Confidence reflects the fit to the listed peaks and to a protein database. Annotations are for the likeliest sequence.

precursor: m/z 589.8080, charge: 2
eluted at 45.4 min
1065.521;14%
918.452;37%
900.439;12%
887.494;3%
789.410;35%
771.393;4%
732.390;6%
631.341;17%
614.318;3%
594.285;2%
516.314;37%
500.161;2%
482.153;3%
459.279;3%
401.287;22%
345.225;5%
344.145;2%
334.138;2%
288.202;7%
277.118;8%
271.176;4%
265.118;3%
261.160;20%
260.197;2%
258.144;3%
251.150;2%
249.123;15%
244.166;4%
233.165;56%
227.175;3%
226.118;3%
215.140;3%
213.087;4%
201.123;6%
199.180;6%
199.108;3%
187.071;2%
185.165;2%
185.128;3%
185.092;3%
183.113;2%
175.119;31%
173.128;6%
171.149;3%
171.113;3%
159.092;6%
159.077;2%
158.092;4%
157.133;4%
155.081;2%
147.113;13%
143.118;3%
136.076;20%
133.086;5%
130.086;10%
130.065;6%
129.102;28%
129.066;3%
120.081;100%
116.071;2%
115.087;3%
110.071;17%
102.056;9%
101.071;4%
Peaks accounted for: 175.12 y1 +R; 288.20 y2 +L; 401.29 y3 +I; 516.31 y4 +D; 631.34 y5 +N(deam); 732.39 y6 +T; 789.41 y7 +G; 918.45 y8 +E; 1065.52 y9 +F; 261.16 b2 +IF; 158.09 y1-NH3; 271.18 y2-NH3; 614.32 y5-NH3; 771.39 y7-H2O; 900.44 y8-H2O; 233.17 a2; 159.08 int. GT; 187.07 int. EG; 199.18 int. IL-CO; 227.18 int. IL; 249.12 int. FE-CO; 277.12 int. FE; 334.14 int. FEG; 344.15 int. N(deam)DI; 102.06 imm E; 120.08 imm F
Top candidate: IFEGTN(deam)DILR (confidence 0.99)
PTMs: deamidation on N6
Precursor mass error: +3.0 ppm
Intensity explained: 70%
Bonds covered: 9 of 9
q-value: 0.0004
Species: Homo sapiens

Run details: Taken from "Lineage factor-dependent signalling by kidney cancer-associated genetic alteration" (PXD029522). The sample under study is from Homo sapiens. Sample conditions: material: cells; health: clear cell renal cell carcinoma; treatment: anti-HIF2A pull-down. Digestion protease: trypsin. The fragmentation method was HCD, and the measurements were made on Q Exactive.